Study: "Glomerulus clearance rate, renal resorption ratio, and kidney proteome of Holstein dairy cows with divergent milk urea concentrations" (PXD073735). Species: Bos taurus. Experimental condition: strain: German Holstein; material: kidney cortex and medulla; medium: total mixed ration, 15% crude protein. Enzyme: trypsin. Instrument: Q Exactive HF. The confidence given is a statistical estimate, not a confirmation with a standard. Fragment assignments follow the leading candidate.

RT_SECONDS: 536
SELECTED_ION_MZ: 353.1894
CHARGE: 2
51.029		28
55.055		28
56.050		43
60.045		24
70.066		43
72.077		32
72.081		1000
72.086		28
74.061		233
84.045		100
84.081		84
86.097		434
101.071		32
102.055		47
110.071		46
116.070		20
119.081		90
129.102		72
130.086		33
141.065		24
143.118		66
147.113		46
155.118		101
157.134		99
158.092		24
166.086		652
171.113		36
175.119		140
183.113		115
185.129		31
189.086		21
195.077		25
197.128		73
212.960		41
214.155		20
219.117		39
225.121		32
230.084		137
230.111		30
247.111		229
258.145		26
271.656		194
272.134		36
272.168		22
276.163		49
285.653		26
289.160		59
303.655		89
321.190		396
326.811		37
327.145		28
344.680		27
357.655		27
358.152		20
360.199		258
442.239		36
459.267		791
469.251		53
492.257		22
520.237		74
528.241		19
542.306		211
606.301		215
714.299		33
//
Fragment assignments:
- y1+, 175.119
- y5+, 459.267
- y6+, 606.301
- y6++, 303.655
- b2+, 247.111
- y1-NH3+, 158.092
- y5-NH3+, 442.239
- y6-CH4SO+, 542.306
- y6-CH4SO++, 271.656
- b2-CH4SO+, 183.113
- a2+, 219.117
- precursor-CH4SO++, 321.190
- V immonium, 72.081
First choice: VM[Oxidation]AAAAR, probability 0.80
Precursor neutral mass: 704.364 Da